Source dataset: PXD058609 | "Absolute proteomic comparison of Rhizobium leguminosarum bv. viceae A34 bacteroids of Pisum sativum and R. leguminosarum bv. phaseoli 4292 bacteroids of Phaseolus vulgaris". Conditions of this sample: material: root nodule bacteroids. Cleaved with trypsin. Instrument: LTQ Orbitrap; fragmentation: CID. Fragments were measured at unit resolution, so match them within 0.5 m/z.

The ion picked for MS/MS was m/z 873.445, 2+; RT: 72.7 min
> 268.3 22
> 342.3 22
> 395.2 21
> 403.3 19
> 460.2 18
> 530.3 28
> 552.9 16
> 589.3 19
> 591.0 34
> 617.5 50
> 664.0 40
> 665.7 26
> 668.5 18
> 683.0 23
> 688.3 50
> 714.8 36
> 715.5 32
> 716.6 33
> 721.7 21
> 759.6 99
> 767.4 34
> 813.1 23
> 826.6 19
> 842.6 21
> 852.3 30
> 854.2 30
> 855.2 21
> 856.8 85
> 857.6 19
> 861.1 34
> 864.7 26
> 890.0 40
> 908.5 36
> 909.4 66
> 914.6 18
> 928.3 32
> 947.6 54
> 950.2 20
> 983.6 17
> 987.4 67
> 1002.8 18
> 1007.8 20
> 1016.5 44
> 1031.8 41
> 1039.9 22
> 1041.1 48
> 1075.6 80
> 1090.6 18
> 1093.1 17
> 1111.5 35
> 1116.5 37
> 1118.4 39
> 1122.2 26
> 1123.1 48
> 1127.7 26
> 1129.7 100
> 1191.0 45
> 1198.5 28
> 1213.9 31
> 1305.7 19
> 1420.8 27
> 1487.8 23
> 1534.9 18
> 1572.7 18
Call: VLLDDDQGMAASLIER
Confidence in the match: low
Next best: VLLDDDQGMAASLLER, low
The I/L forms fit the peaks equally well.
Observed mass: 1744.875 Da
Peaks accounted for, assuming the first: y4 = 530.3, y5 = 617.5, y6 = 688.3, y7 = 759.6, y9 = 947.6, y10 = 1075.6, y11 = 1191.0, y12 = 1305.7, y13 = 1420.8, y14++ = 767.4, b9 = 987.4, b11 = 1129.7, b11-H2O = 1111.5, b12-H2O = 1198.5, precursor-H2O++ = 864.7